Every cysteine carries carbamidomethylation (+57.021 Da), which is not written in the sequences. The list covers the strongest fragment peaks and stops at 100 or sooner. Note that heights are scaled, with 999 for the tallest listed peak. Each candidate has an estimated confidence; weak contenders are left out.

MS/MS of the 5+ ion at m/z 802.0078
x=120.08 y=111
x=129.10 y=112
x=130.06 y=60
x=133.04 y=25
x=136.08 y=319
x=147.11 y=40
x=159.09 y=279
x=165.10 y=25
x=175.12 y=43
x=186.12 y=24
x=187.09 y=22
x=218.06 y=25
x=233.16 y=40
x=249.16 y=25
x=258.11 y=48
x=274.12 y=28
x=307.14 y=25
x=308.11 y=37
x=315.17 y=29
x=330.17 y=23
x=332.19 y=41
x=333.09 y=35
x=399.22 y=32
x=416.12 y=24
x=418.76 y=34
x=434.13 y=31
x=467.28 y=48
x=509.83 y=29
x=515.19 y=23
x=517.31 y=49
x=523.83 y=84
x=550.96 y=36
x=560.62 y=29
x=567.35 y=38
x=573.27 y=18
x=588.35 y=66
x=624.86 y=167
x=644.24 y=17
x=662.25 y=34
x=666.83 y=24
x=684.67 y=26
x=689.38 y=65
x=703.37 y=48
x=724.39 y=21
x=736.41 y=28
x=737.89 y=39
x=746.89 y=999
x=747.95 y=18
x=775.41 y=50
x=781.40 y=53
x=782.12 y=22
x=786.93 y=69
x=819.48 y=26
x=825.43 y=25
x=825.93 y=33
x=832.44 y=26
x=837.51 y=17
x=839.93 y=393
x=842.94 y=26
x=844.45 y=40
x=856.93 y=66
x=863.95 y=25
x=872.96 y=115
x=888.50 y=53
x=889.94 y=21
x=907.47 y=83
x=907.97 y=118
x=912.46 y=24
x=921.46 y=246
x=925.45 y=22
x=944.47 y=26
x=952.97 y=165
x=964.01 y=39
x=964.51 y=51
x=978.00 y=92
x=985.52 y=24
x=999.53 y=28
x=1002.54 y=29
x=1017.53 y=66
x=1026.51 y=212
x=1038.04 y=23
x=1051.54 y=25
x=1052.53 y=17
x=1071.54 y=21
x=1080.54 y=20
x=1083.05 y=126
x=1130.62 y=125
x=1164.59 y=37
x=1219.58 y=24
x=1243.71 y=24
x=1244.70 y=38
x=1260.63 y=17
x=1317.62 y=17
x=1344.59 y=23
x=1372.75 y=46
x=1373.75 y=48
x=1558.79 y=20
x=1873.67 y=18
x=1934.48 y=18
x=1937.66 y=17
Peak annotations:
147.11 → y1 +K
332.19 → y3 +QG
517.31 → y5 +GK
588.35 → y6 +A
703.37 → y7 +D
888.50 → y9 +GK
1017.53 → y10 +E
1130.62 → y11 +L
1243.71 → y12 +I
1372.75 → y13 +E
736.41 → y14(2+) +V
786.93 → y15(2+) +T
844.45 → y16(2+) +D
872.96 → y17(2+) +G
952.97 → y18(2+) +C
1026.51 → y19(2+) +F
684.67 → y19(3+)
1083.05 → y20(2+) +L
1164.59 → y21(2+) +Y
418.76 → b7(2+)
467.28 → b8(2+) +P
523.83 → b9(2+) +I
567.35 → b10(2+) +S
624.86 → b11(2+) +D
689.38 → b12(2+) +E
746.89 → b13(2+) +D
839.93 → b14(2+) +W
921.46 → b15(2+) +Y
978.00 → b16(2+) +L
1051.54 → b17(2+) +F
129.10 → y1-H2O
186.12 → y2-H2O
315.17 → y3-NH3
999.53 → y10-H2O
863.95 → y17-H2O(2+)
944.47 → y18-NH3(2+)
819.48 → b7-NH3
737.89 → b13-H2O(2+)
912.46 → b15-H2O(2+)
218.06 → internal-CG
308.11 → internal-FC
330.17 → internal-TVE
333.09 → internal-CGD
434.13 → internal-CGDT
120.08 → immonium F
133.04 → immonium C(cam)
136.08 → immonium Y
159.09 → immonium W
1373.75 → y13 isotope
Proposed peptide: RRPVVVEPISDEDWYLFCGDTVEILEGKDAGKQGK (prob. 99%)
Molecular formula: C177H277N47O57S
Precursor mass error: +2.1 ppm
Organism: Homo sapiens
Neutral mass: 4005.003 Da
Residues the ladder does not order: R1-E7, G27-K28, G31-K32, Q33-G34

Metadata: Sample species: Homo sapiens. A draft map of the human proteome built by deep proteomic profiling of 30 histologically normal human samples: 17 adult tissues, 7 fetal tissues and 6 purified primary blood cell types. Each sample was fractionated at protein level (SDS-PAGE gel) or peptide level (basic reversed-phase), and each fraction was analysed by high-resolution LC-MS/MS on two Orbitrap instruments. Recorded for this sample: clinical group: histologically normal; time: fetal; material: ovary; extract: basic reversed-phase peptide fractionation; method: basic reversed-phase fractionation, LTQ Orbitrap Elite; fraction: 22. Digestion enzyme: trypsin. Peptide fragmentation: HCD.